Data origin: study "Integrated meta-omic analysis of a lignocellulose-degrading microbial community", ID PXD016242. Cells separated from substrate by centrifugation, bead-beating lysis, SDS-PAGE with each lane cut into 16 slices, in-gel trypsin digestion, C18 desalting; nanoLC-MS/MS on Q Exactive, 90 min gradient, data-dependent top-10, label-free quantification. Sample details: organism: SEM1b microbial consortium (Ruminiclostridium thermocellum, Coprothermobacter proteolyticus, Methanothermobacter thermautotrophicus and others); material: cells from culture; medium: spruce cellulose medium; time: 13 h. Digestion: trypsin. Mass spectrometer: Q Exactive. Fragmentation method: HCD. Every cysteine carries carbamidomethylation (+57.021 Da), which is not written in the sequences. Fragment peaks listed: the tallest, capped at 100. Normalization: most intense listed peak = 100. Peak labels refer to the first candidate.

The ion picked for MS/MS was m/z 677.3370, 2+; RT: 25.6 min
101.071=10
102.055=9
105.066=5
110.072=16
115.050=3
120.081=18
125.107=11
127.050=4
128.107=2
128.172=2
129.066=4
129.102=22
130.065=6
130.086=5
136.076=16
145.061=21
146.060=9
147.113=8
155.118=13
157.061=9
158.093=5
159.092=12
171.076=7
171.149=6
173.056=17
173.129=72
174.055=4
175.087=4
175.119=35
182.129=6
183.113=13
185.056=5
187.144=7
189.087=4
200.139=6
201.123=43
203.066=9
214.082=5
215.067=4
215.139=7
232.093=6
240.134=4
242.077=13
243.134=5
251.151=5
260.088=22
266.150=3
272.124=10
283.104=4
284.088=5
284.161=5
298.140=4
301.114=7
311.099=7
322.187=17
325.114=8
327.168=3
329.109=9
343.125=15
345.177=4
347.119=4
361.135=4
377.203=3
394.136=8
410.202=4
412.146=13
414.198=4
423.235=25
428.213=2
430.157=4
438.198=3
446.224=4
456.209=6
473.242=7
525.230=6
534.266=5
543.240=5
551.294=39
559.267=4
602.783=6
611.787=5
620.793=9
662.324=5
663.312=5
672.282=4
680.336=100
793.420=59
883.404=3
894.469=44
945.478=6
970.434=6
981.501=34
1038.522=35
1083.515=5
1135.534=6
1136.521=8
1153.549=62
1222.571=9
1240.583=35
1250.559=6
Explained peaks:
| m/z | ion |
|---|---|
| 175.119 | y1 |
| 322.187 | y2 |
| 423.235 | y3 |
| 551.294 | y4 |
| 680.336 | y5 |
| 793.420 | y6 |
| 894.469 | y7 |
| 981.501 | y8 |
| 1038.522 | y9 |
| 1153.549 | y10 |
| 1240.583 | y11 |
| 620.793 | y11^2 |
| 201.123 | b2 |
| 158.093 | y1-NH3 |
| 534.266 | y4-NH3 |
| 662.324 | y5-H2O |
| 663.312 | y5-NH3 |
| 1135.534 | y10-H2O |
| 1136.521 | y10-NH3 |
| 1222.571 | y11-H2O |
| 611.787 | y11-H2O^2 |
| 183.113 | b2-H2O |
| 298.140 | b3-H2O |
| 543.240 | b6-H2O |
| 173.129 | a2 |
| 127.050 | internal GS-H2O |
| 145.061 | internal GS |
| 171.076 | internal ST-H2O |
| 173.056 | internal DG |
| 185.056 | internal SD-H2O |
| 187.144 | internal TI-CO |
| 189.087 | internal ST |
| 203.066 | internal SD |
| 215.139 | internal TI |
| 242.077 | internal SDG-H2O |
| 243.134 | internal IE |
| 260.088 | internal SDG |
| 347.119 | internal SDGS |
| 361.135 | internal DGST |
| 101.071 | Q immonium |
| 102.055 | E immonium |
| 120.081 | F immonium |
Potential peptides:
1. LSDGSTIEQTFR: very high, 99%
Molecular formula: C57H92N16O22
Theoretical neutral mass: 1352.6572 Da
Share of listed intensity explained: 69%
Cleavages seen: 11 of 11
Observed mass: 1352.659 Da